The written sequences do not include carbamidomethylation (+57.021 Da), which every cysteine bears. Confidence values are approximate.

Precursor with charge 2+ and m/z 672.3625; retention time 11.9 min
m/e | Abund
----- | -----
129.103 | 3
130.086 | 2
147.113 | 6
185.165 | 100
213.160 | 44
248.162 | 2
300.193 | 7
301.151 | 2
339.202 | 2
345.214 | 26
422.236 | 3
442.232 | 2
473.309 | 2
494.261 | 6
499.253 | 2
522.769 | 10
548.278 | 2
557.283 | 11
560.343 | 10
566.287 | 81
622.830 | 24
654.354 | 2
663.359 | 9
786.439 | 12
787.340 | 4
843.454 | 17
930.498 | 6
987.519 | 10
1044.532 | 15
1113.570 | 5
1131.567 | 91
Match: VISGGSGPESKPTK [high]
Mass error: +0.9 ppm
Matched intensity: 97%
Bond coverage: 12 of 13
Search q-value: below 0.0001
Residues whose order the peaks leave open: P8-E9
Annotation: a2 at 185.165, y12 at 1131.567, y12++ at 566.287, b2 at 213.160, y3 at 345.214, y13++ at 622.830, y8 at 843.454, y11 at 1044.532, y7 at 786.439, y12-H2O++ at 557.283, y11++ at 522.769, y10 at 987.519, y5 at 560.343, precursor-H2O++ at 663.359, b3 at 300.193, y10++ at 494.261, y1 at 147.113, y9 at 930.498, y1-H2O at 129.103, y8++ at 422.236, y4 at 473.309, int. PESK at 442.232, y2 at 248.162, y1-NH3 at 130.086, b4-H2O at 339.202

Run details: Material from Nezara viridula was analysed. Conditions of this sample: material: salivary glands; sex and stage: mature female; extract: soluble protein extract, trypsin digest. Digestion: trypsin. MS/MS acquired on Q Exactive Plus.